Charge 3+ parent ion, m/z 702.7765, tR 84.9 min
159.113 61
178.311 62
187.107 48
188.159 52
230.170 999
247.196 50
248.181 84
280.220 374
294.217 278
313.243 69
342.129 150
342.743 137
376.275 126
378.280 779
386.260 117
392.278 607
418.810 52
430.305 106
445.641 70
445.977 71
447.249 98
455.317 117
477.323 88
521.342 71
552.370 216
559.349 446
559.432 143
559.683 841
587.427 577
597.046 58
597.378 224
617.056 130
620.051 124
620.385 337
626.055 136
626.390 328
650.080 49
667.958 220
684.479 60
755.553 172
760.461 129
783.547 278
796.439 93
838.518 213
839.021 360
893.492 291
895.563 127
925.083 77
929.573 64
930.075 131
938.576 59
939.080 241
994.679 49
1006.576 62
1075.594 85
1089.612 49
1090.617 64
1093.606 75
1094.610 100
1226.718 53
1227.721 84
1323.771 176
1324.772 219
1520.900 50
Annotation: y9+ at 1226.72, y10+ at 1323.77, b1+ at 587.43, b1++ at 294.22, b2+ at 684.48, b2++ at 342.74, b3+ at 783.55, b3++ at 392.28, b6++ at 667.96, b9++ at 838.52, b11++ at 938.58, b11-H2O++ at 929.57, a1+ at 559.43, a3+ at 755.55, int(PED) at 342.13, int(PPK[TMT6plex]) at 552.37, int(PK[TMT6plex]PED) at 796.44, int(PPK[TMT6plex]PED) at 893.49, tag ion at 230.17, b9++ isotope at 839.02, b11-H2O++ isotope at 930.08, y10+ isotope at 1324.77
Proposed peptide: [TMT6plex]-K[TMT6plex]PVPPK[TMT6plex]PEDLSVI, firm, 99%
Modifications: a TMT 6/10/11-plex tag on the N-terminus, a TMT 6/10/11-plex tag on K1 and a TMT 6/10/11-plex tag on K6 | Elemental formula: C90[13C]12H171N18[15N]3O25 | Calculated mass: 2105.3069 Da | Mass error: +0.4 ppm | Share of listed intensity explained: 46% | Bonds covered: 7 of 12 | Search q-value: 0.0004 | Measured neutral mass: 2105.308 Da | Residues whose order the peaks leave open: P5-K6, P7-D9, L10-S11, V12-I13

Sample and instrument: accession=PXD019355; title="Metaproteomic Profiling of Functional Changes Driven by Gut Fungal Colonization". Biological source: Mus musculus. Experimental condition: material: jejunal tissue. Enzyme used for proteolysis: trypsin. Tandem mass spectra were obtained on Orbitrap Fusion Lumos by means of HCD fragmentation.